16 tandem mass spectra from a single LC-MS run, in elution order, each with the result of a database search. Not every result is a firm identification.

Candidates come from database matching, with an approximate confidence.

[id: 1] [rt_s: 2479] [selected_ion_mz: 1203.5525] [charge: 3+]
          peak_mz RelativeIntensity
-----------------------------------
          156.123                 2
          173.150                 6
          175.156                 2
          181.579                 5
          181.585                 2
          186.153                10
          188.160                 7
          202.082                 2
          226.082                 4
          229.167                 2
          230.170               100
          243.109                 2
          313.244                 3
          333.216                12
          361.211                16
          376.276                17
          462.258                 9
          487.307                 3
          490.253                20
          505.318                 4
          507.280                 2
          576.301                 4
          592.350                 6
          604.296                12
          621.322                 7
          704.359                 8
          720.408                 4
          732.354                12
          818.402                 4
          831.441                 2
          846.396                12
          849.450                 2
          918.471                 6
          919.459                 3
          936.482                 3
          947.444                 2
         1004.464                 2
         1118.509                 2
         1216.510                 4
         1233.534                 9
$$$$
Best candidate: (+229.16)-MENQNTGNDVNSGNS(+79.97)ENAEK(+229.16)SEQSEK(+229.16) at M+1
Match confidence: low, 40%
Close rivals: (+229.16)-MENQNTGNDVNS(+79.97)GNSENAEK(+229.16)SEQSEK(+229.16) at M+1 [very low, 35%]; (+229.16)-MENQNTGNDVNSGNSENAEK(+229.16)S(+79.97)EQSEK(+229.16) at M+1 [very low, 20%]
Protein: DnaJ protein, putative (PF3D7_1473200, Q8IKA6)
Neutral mass: 3607.636 Da (M+1 peak)
Assigned peaks (best match): 202.082: int NS; 230.170: intact tag; 243.109: int NQ; 333.216: a1; 361.211: b1; 376.276: y1; 462.258: a2; 487.307: y2-H2O; 490.253: b2; 505.318: y2; 576.301: a3; 592.350: y3; 604.296: b3; 704.359: a4; 720.408: y4; 732.354: b4; 818.402: a5; 831.441: y5-H2O; 846.396: b5; 849.450: y5; 918.471: y6-H2O; 919.459: y6-NH3; 936.482: y6; 947.444: b6; 1004.464: b7; 1118.509: b8; 1216.510: b9-NH3; 1233.534: b9

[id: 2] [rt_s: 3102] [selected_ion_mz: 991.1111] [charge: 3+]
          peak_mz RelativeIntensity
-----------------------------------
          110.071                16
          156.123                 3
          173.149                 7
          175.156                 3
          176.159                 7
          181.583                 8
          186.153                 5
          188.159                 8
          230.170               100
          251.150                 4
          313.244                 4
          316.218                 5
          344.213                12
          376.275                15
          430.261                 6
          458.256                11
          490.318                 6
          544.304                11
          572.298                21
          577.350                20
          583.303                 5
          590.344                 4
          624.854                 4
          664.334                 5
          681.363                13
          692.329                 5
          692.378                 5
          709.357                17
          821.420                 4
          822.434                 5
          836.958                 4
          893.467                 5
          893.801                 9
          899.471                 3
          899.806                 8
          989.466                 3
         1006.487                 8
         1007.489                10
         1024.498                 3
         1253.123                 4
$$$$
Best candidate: (+229.16)-NNNHLS(+79.97)DIS(+79.97)QNS(+79.97)K(+229.16)EDSNK(+229.16)
Match confidence: low, 55%
Close rivals: something unlisted [low, 45%]
Neutral mass: 2970.311 Da
Assigned peaks: 110.071: immonium H; 230.170: intact tag; 251.150: int HL; 316.218: a1; 344.213: b1; 376.275: y1; 430.261: a2; 458.256: b2; 490.318: y2; 544.304: a3; 572.298: b3; 577.350: y3; 664.334: y7-H2O(2+); 681.363: a4; 692.329: b4-NH3; 692.378: y4; 709.357: b4; 821.420: y5; 822.434: b5; 1006.487: b7-H3PO4; 1007.489: b7-H3PO4+i

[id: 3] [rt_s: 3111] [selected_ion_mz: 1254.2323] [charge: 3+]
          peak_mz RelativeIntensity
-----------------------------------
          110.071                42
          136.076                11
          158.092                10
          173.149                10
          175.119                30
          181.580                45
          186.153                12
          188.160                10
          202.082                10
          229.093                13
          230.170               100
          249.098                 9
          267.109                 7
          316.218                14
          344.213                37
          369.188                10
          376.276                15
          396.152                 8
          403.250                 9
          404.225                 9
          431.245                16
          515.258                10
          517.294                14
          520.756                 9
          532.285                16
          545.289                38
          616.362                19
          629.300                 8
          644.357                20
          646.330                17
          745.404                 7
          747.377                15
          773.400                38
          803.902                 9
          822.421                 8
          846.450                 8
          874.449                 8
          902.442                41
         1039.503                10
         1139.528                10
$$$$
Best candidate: (+229.16)-NSNVEEHLRNNS(+79.97)IDM(+15.99)NNSNINNYTNQQTR at M+2
Match confidence: low, 40%
Close rivals: (+229.16)-NSNVEEHLRNNSIDM(+15.99)NNS(+79.97)NINNYTNQQTR at M+2 [low, 40%]; something unlisted [very low, 20%]
Neutral mass: 3759.675 Da (M+2 peak)
Assigned peaks (best match): 110.071: immonium H; 136.076: immonium Y; 158.092: y1-NH3; 175.119: y1; 202.082: int SN; 229.093: int NN; 230.170: intact tag; 249.098: int EH-H2O; 267.109: int EH; 316.218: a1; 344.213: b1; 396.152: int EEH; 403.250: a2; 404.225: y3; 431.245: b2; 515.258: y4-NH3; 517.294: a3; 532.285: y4; 545.289: b3; 616.362: a4; 629.300: y5-NH3; 644.357: b4; 646.330: y5; 745.404: a5; 747.377: y6; 773.400: b5; 874.449: a6; 902.442: b6; 1039.503: b7

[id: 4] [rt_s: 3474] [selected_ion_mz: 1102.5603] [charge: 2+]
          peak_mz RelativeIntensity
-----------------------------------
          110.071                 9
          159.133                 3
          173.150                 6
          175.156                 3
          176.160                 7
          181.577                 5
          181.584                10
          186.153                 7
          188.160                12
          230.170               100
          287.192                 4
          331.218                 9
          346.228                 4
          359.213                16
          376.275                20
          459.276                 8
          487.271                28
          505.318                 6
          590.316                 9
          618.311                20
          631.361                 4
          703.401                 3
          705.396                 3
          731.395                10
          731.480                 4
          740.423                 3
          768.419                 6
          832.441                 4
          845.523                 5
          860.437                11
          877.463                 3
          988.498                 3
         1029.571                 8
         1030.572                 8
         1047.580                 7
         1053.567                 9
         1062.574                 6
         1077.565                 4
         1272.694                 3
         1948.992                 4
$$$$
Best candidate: (+229.16)-GSK(+229.16)NS(+79.97)DIEEAEEK(+229.16) at M+1
Match confidence: fairly high, 90%
Close rivals: n/a
Theoretical neutral mass: 2202.1026 Da
Backbone bonds with an ion: 6 of 12
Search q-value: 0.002
Protein: PRE-binding protein (PF3D7_1011800, Q8IJS7)
Neutral mass: 2203.106 Da (M+1 peak)
Order not shown by the fragments: S2-K3, S5-E9, A10-E11
Assigned peaks: 230.170: intact tag; 287.192: b1; 346.228: a2; 376.275: y1; 505.318: y2; 705.396: y4; 731.480: b3; 845.523: b4; 1029.571: b6-H3PO4; 1030.572: b6-H3PO4+i

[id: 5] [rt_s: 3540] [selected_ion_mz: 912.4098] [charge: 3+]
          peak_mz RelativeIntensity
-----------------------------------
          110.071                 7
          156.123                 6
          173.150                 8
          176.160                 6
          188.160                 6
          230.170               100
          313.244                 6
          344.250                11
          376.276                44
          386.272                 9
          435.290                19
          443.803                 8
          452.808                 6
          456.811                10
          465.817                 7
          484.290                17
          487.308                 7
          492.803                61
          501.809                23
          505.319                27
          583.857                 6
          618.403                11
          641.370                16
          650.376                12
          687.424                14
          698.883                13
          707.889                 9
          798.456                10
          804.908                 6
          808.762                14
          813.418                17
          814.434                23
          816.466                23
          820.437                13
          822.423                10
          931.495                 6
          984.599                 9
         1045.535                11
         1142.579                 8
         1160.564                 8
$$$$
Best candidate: (+229.16)-RK(+229.16)GS(+79.97)DIS(+79.97)DDNDES(+79.97)IEK(+229.16)
Match confidence: fairly high, 95%
Close rivals: n/a
Theoretical neutral mass: 2734.2110 Da
Precursor mass error: -1.2 ppm
Backbone bonds with an ion: 4 of 15
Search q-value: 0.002
Protein: Mediator of RNA polymerase II transcription subunit 10, putative (PF3D7_0707600, Q8IC13)
Neutral mass: 2734.208 Da
Order not shown by the fragments: K2-S13
Assigned peaks: 230.170: intact tag; 376.276: y1; 386.272: b1; 435.290: b4-H3PO4(2+); 487.308: y2-H2O; 492.803: b5-H3PO4(2+); 505.319: y2; 618.403: y3; 687.424: y4-H3PO4; 804.908: b10-H3PO4(2+); 816.466: y5-H3PO4; 931.495: y6-H3PO4; 984.599: b5-H3PO4; 1045.535: y7-H3PO4; 1160.564: y8-H3PO4

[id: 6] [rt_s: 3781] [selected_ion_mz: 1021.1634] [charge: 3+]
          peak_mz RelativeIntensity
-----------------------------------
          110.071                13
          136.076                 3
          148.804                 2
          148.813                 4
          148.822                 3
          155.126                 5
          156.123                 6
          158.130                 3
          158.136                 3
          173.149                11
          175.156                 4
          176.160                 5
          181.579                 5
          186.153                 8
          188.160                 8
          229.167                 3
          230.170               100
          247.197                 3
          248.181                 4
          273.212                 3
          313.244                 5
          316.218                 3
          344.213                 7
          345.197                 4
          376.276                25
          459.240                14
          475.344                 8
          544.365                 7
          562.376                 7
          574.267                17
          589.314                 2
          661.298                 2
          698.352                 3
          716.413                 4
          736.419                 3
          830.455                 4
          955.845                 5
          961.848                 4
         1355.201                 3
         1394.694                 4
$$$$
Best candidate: (+229.16)-NDDSFK(+229.16)NDDS(+79.97)VK(+229.16)NGDS(+79.97)VK(+229.16) at M+1
Match confidence: high, 98%
Close rivals: n/a
Theoretical neutral mass: 3059.4661 Da
Backbone bonds with an ion: 7 of 17
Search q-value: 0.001
Protein: Probable cytosolic iron-sulfur protein assembly protein CIAO1 homolog (PF3D7_1209400, Q8I5V5)
Neutral mass: 3060.468 Da (M+1 peak)
Order not shown by the fragments: F5-D8, D9-S16
Assigned peaks: 230.170: intact tag; 316.218: a1; 344.213: b1; 376.276: y1; 459.240: b2; 475.344: y2; 544.365: y3-H3PO4; 574.267: b3; 661.298: b4; 716.413: y5-H3PO4; 830.455: y6-H3PO4; 1394.694: b8

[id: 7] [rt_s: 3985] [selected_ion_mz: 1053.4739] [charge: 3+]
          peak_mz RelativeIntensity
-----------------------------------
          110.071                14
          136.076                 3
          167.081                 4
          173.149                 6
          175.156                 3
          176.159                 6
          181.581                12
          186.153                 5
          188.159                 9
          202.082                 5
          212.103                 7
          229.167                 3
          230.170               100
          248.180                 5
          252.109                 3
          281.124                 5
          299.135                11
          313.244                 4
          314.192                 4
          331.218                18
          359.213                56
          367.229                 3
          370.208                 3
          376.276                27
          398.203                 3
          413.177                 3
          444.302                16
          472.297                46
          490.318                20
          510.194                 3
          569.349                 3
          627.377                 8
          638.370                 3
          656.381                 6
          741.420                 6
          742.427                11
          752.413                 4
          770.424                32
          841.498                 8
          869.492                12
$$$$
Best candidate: (+229.16)-EIPSNVPNS(+79.97)NNLTNES(+79.97)SNDNHNK(+229.16) at M+2
Match confidence: very low, 20%
Close rivals: (+229.16)-EIPSNVPNSNNLTNES(+79.97)S(+79.97)NDNHNK(+229.16) at M+2 [very low, 20%]; (+229.16)-EIPSNVPNS(+79.97)NNLTNESS(+79.97)NDNHNK(+229.16) at M+2 [very low, 15%]; (+229.16)-EIPSNVPNS(+79.97)NNLT(+79.97)NESSNDNHNK(+229.16) at M+2 [very low, 10%]; something unlisted [very low, 35%]
Neutral mass: 3157.400 Da (M+2 peak)
Assigned peaks (best match): 110.071: immonium H; 202.082: int SN; 212.103: int PN; 230.170: intact tag; 252.109: int NH; 281.124: int PSN-H2O; 299.135: int PSN; 314.192: y3(2+); 331.218: a1; 359.213: b1; 376.276: y1; 398.203: int PSNV; 444.302: a2; 472.297: b2; 490.318: y2; 569.349: b3; 627.377: y3; 638.370: b4-H2O; 656.381: b4; 741.420: y4; 742.427: a5; 752.413: b5-H2O; 770.424: b5; 841.498: a6; 869.492: b6

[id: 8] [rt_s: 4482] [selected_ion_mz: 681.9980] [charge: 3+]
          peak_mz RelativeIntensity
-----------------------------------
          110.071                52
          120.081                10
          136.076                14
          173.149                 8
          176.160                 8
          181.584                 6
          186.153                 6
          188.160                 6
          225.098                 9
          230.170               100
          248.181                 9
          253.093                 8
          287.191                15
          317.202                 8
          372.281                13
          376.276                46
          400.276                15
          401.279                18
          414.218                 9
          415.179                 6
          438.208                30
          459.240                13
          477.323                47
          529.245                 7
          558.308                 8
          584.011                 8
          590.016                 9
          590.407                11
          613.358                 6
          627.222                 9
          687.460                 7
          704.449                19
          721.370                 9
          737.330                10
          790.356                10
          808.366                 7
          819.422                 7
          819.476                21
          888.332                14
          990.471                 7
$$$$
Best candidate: (+229.16)-S(+79.97)N(+0.98)DFNISHDNITK(+229.16)
Match confidence: low, 50%
Close rivals: something unlisted [low, 50%]
Neutral mass: 2042.972 Da
Assigned peaks: 110.071: immonium H; 120.081: immonium F; 225.098: int SH; 230.170: intact tag; 253.093: int HD; 287.191: y3-NH3(2+); 376.276: y1; 414.218: b2-H3PO4; 477.323: y2; 529.245: b3-H3PO4; 590.407: y3; 627.222: b3; 704.449: y4; 790.356: b5-H3PO4; 819.476: y5; 888.332: b5; 990.471: b7-H3PO4

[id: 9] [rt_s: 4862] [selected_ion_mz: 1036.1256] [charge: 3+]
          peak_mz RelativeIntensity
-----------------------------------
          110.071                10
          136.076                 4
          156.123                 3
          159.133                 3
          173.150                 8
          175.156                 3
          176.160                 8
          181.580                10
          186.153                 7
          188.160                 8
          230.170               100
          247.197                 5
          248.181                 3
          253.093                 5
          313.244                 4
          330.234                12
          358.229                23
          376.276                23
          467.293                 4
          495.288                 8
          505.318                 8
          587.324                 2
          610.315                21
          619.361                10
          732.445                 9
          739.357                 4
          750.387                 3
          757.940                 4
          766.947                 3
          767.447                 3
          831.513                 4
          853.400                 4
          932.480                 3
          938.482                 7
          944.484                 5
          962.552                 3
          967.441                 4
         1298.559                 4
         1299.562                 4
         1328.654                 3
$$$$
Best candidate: (+229.16)-QHDENNFS(+79.97)DK(+229.16)S(+79.97)GS(+79.97)MVLNEK(+229.16)
Match confidence: fairly high, 95%
Close rivals: n/a
Theoretical neutral mass: 3105.3525 Da
Precursor mass error: +0.8 ppm
Backbone bonds with an ion: 12 of 18
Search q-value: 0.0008
Protein: Plasmodium RESA N-terminal domain-containing protein (PF3D7_0402100, Q8I205)
Neutral mass: 3105.355 Da
Order not shown by the fragments: F7-S13
Assigned peaks: 110.071: immonium H; 230.170: intact tag; 253.093: int HD; 330.234: a1; 358.229: b1; 376.276: y1; 467.293: a2; 495.288: b2; 505.318: y2; 610.315: b3; 619.361: y3; 732.445: y4; 739.357: b4; 831.513: y5; 853.400: b5; 962.552: y6; 967.441: b6; 1298.559: b9-H3PO4; 1299.562: b9-H3PO4+i

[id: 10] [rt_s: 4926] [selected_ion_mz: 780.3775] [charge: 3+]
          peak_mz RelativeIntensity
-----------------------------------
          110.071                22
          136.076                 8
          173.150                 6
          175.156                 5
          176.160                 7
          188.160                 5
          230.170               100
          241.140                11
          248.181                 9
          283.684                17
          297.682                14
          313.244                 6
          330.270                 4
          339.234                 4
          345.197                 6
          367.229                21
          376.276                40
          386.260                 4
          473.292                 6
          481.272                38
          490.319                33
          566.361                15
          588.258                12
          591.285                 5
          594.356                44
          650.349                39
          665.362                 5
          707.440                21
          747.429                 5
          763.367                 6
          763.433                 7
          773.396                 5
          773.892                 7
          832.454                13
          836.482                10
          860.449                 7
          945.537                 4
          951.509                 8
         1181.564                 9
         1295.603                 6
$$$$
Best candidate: (+229.16)-HNIIEDDDNIS(+79.97)LC(+57.02)NK(+229.16) at M+1
Match confidence: high, 99%
Close rivals: n/a
Theoretical neutral mass: 2337.1078 Da
Backbone bonds with an ion: 12 of 14
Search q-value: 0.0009
Protein: Chloroquine resistance marker protein (PF3D7_1343800, C0H5G6)
Neutral mass: 2338.111 Da (M+1 peak)
Order not shown by the fragments: I10-S11
Assigned peaks: 110.071: immonium H; 230.170: intact tag; 241.140: b2(2+); 297.682: b3(2+); 339.234: a1; 367.229: b1; 376.276: y1; 473.292: y2-NH3; 481.272: b2; 490.319: y2; 566.361: a3; 591.285: b8(2+); 594.356: b3; 650.349: y3; 707.440: b4; 763.433: y4; 832.454: y5-H3PO4; 836.482: b5; 945.537: y6-H3PO4; 951.509: b6; 1181.564: b8; 1295.603: b9

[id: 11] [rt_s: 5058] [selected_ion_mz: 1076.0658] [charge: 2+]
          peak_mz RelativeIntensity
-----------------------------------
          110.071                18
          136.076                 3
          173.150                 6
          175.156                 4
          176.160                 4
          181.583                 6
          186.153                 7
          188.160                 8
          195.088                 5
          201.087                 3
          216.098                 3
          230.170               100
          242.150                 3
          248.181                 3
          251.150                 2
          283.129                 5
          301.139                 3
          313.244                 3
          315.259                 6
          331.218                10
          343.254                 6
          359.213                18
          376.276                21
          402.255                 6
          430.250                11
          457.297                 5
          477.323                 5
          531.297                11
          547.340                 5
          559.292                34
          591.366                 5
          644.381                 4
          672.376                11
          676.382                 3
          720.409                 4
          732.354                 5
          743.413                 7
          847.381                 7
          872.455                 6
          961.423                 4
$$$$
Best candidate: (+229.16)-EAEIAETENTLENTK(+229.16) at M+1
Match confidence: high, 99%
Close rivals: n/a
Theoretical neutral mass: 2149.1156 Da
Backbone bonds with an ion: 10 of 14
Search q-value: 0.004
Protein: Merozoite surface protein 1 (MSP1, Q8I0U8)
Neutral mass: 2150.117 Da (M+1 peak)
Order not shown by the fragments: T7-L11
Assigned peaks: 230.170: intact tag; 331.218: a1; 359.213: b1; 376.276: y1; 402.255: a2; 430.250: b2; 477.323: y2; 531.297: a3; 559.292: b3; 591.366: y3; 644.381: a4; 672.376: b4; 720.409: y4; 743.413: b5; 872.455: b6

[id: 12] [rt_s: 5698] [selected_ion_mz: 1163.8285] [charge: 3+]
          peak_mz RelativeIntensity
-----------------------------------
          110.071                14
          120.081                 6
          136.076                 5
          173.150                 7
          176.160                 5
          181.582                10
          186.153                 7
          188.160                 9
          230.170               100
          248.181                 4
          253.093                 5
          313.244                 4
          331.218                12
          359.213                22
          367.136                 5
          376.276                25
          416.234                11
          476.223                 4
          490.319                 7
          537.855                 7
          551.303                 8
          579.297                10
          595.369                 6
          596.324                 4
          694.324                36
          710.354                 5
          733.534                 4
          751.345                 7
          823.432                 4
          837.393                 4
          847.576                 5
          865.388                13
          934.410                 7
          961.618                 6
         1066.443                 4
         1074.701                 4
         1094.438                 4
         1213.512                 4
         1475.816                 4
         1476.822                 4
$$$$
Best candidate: (+229.16)-EGYDGNS(+79.97)C(+57.02)FS(+79.97)S(+79.97)NNIGNDDINNK(+229.16)K(+229.16)
Match confidence: fairly high, 95%
Close rivals: n/a
Theoretical neutral mass: 3488.4603 Da
Precursor mass error: +1.0 ppm
Backbone bonds with an ion: 13 of 22
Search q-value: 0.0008
Protein: Sodium/hydrogen exchanger (PF3D7_1303500, Q8IET0)
Neutral mass: 3488.464 Da
Order not shown by the fragments: S7-I14, G15-D17
Assigned peaks: 120.081: immonium F; 136.076: immonium Y; 230.170: intact tag; 331.218: a1; 359.213: b1; 376.276: y1; 416.234: b2; 537.855: y5(2+); 551.303: a3; 579.297: b3; 595.369: y6(2+); 694.324: b4; 733.534: y2; 751.345: b5; 837.393: a6; 847.576: y3; 865.388: b6; 934.410: b7-H3PO4; 961.618: y4; 1074.701: y5; 1094.438: b8-H3PO4; 1475.816: y9; 1476.822: y9+i

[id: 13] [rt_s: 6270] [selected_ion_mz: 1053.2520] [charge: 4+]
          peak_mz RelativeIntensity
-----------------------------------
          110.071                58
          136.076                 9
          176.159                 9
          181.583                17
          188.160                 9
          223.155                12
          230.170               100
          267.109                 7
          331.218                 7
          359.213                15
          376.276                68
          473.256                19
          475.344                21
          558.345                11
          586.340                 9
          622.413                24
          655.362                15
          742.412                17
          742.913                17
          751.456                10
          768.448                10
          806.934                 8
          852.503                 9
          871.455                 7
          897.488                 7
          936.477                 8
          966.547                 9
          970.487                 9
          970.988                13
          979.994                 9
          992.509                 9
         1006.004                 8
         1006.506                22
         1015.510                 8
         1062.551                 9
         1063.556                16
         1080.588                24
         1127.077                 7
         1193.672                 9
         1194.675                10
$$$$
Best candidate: (+229.16)-ENIS(+79.97)IEK(+229.16)NDEEESAIQNTS(+79.97)EHINNTEFVK(+229.16) at M+1
Match confidence: low, 50%
Close rivals: (+229.16)-ENIS(+79.97)IEK(+229.16)NDEEESAIQNT(+79.97)SEHINNTEFVK(+229.16) at M+1 [very low, 30%]; (+229.16)-ENIS(+79.97)IEK(+229.16)NDEEES(+79.97)AIQNTSEHINNTEFVK(+229.16) at M+1 [very low, 15%]
Protein: Proteasome activator complex subunit 4, putative (PF3D7_0812100, Q8IAV6)
Neutral mass: 4208.979 Da (M+1 peak)
Assigned peaks (best match): 110.071: immonium H; 230.170: intact tag; 267.109: int EH; 331.218: a1; 359.213: b1; 376.276: y1; 473.256: b2; 475.344: y2; 558.345: a3; 586.340: b3; 622.413: y3; 655.362: b4-H3PO4; 742.412: b9-H3PO4(2+); 742.913: b9-H3PO4(2+)+i; 751.456: y4; 768.448: b5-H3PO4; 806.934: b10-H3PO4(2+); 852.503: y5; 871.455: b11-H3PO4(2+); 897.488: b6-H3PO4; 936.477: y14-H3PO4(2+); 966.547: y6; 1063.556: y7-NH3; 1080.588: y7; 1193.672: y8; 1194.675: y8+i

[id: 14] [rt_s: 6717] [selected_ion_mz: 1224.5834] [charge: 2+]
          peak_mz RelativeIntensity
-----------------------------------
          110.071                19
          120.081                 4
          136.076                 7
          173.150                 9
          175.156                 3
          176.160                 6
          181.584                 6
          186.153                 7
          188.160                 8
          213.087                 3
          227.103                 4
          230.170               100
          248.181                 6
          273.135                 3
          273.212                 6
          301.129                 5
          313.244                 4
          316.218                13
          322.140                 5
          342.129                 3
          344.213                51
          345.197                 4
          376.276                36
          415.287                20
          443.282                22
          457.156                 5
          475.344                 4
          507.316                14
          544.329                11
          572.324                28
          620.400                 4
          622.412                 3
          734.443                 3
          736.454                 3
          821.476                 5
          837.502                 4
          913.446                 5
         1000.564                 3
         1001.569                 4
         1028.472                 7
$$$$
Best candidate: (+229.16)-NVEPEDDFGS(+79.97)LNSNIMK(+229.16) at M+1
Match confidence: fairly high, 95%
Close rivals: n/a
Theoretical neutral mass: 2446.1493 Da
Backbone bonds with an ion: 10 of 16
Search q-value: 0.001
Protein: GYF domain-containing protein (PF3D7_0604500, C6KSP3)
Neutral mass: 2447.152 Da (M+1 peak)
Order not shown by the fragments: P4-D6, F8-N12
Assigned peaks: 120.081: immonium F; 227.103: int EP; 230.170: intact tag; 316.218: a1; 342.129: int PED; 344.213: b1; 376.276: y1; 415.287: a2; 443.282: b2; 457.156: int PEDD; 507.316: y2; 544.329: a3; 572.324: b3; 620.400: y3; 734.443: y4; 821.476: y5; 913.446: b6; 1028.472: b7

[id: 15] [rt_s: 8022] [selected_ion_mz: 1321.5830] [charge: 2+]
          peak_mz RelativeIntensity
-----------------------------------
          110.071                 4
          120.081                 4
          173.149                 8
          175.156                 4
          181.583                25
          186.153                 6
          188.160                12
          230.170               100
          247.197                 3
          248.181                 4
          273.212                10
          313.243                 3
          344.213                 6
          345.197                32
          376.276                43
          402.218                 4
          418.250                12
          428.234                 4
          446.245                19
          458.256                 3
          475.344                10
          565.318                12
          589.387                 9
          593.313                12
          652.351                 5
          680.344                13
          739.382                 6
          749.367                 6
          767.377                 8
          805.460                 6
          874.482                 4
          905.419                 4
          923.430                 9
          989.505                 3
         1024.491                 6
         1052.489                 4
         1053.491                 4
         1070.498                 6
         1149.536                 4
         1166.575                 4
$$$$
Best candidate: (+229.16)-DTFSSSS(+79.97)FLIC(+57.02)DS(+79.97)SENVK(+229.16) at M+1
Match confidence: low, 50%
Close rivals: (+229.16)-DTFSSS(+79.97)SFLIC(+57.02)DS(+79.97)SENVK(+229.16) at M+1 [low, 40%]
Protein: Uncharacterized protein (PF3D7_1104300, Q8IIV9)
Neutral mass: 2641.151 Da (M+1 peak)
Assigned peaks (best match): 120.081: immonium F; 230.170: intact tag; 345.197: b1; 376.276: y1; 418.250: a2; 428.234: b2-H2O; 446.245: b2; 475.344: y2; 565.318: a3; 589.387: y3; 593.313: b3; 652.351: a4; 680.344: b4; 739.382: a5; 749.367: b5-H2O; 767.377: b5; 805.460: y5; 874.482: y6-H3PO4; 923.430: b7-H3PO4; 989.505: y7-H3PO4; 1070.498: b8-H3PO4; 1149.536: y8-H3PO4

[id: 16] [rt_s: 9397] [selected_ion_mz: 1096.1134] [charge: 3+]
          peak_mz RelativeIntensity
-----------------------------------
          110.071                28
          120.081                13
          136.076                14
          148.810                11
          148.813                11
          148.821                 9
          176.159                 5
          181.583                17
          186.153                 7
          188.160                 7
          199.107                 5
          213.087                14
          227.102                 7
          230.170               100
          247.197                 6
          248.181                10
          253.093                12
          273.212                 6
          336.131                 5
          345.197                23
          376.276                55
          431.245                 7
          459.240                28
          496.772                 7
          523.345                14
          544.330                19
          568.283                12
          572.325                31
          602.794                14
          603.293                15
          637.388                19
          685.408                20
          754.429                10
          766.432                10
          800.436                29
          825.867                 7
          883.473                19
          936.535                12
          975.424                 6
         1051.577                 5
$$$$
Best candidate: (+229.16)-DNLLDT(+79.97)HDS(+79.97)FDS(+79.97)DYENGLENFK(+229.16)
Match confidence: very low, 35%
Close rivals: (+229.16)-DNLLDT(+79.97)HDSFDS(+79.97)DY(+79.97)ENGLENFK(+229.16) [very low, 30%]; (+229.16)-DNLLDT(+79.97)HDS(+79.97)FDSDY(+79.97)ENGLENFK(+229.16) [very low, 30%]
Protein: Rab GTPase activator, putative (PF3D7_1467900, Q8IKF8)
Neutral mass: 3285.318 Da
Assigned peaks (best match): 110.071: immonium H; 120.081: immonium F; 136.076: immonium Y; 230.170: intact tag; 253.093: int HD; 345.197: b1; 376.276: y1; 431.245: a2; 459.240: b2; 523.345: y2; 544.330: a3; 568.283: b8-H3PO4(2+); 572.325: b3; 637.388: y3; 685.408: b4; 766.432: y4; 800.436: b5; 883.473: b6-H3PO4; 936.535: y6

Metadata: The sample analysed here came from Plasmodium falciparum 3D7. Sample conditions: strain: 3D7 DiCre PP7-HA:loxP; material: schizonts (saponin-lysed parasite pellet); medium: RPMI 1640 with Albumax II in human erythrocytes; extract: SMOAC phosphopeptide enrichment, basic reversed-phase fractionation; tmt channels: vehicle (DMSO) vs rapamycin-induced PP7 disruption, 5 each; fraction: fraction 4. Digested with trypsin. Precursors were fragmented using HCD; instrument: Orbitrap Eclipse.